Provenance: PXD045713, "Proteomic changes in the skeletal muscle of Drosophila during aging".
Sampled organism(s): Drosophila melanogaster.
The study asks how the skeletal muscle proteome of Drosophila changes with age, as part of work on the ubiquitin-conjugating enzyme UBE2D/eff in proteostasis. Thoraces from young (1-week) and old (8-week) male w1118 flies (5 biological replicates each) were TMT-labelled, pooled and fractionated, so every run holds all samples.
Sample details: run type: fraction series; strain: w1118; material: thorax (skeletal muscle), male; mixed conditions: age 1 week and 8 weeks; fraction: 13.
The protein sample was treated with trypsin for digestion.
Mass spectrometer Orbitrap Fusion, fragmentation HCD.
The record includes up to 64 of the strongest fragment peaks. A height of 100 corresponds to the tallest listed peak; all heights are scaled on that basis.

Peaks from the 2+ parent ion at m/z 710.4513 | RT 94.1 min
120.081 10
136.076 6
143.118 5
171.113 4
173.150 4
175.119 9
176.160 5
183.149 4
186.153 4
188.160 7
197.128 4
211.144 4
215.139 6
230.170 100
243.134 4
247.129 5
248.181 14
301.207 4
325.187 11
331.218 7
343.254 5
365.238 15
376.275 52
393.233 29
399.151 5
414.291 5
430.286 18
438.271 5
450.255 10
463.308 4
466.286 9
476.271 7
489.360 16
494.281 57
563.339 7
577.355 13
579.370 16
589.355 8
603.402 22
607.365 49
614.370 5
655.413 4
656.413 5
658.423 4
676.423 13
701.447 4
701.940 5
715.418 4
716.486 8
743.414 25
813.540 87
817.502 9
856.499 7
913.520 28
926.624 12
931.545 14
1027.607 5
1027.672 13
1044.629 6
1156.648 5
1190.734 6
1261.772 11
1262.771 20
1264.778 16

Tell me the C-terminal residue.
Lysine, K.

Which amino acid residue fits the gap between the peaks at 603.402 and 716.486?
The residue mass of leucine or isoleucine (L/I) is 113.084, which matches the gap of 113.084.

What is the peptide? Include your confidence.
1. [+229.1629]-YTLPLNIK[+229.1629] (prob. 0.99)

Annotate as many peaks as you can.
{"136.076": "immonium Y", "183.149": "internal LP-CO", "197.128": "internal TL-H2O", "211.144": "internal LP", "215.139": "internal TL", "230.170": "intact tag", "325.187": "internal PLN", "365.238": "a(1)", "376.275": "y(1)", "393.233": "b(1)", "438.271": "internal LPLN", "466.286": "a(2)", "476.271": "b(2)-H2O", "489.360": "y(2)", "494.281": "b(2)", "579.370": "a(3)", "589.355": "b(3)-H2O", "603.402": "y(3)", "607.365": "b(3)", "701.447": "p-H2O^2", "701.940": "p-NH3^2", "716.486": "y(4)", "813.540": "y(5)", "817.502": "b(5)", "926.624": "y(6)", "931.545": "b(6)", "1027.607": "b(7)-NH3", "1027.672": "y(7)", "1044.629": "b(7)"}

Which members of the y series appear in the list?
y1, y2, y3, y4, y5, y6 and y7.

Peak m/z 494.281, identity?
Ion: b(2). m/z: 494.281. Corresponds to the first 2 residues (YT), charge 1+.

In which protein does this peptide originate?
LD34222p (Pdzd8, Q9VYR9), residues 51 to 58.

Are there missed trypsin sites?
No missed cleavages.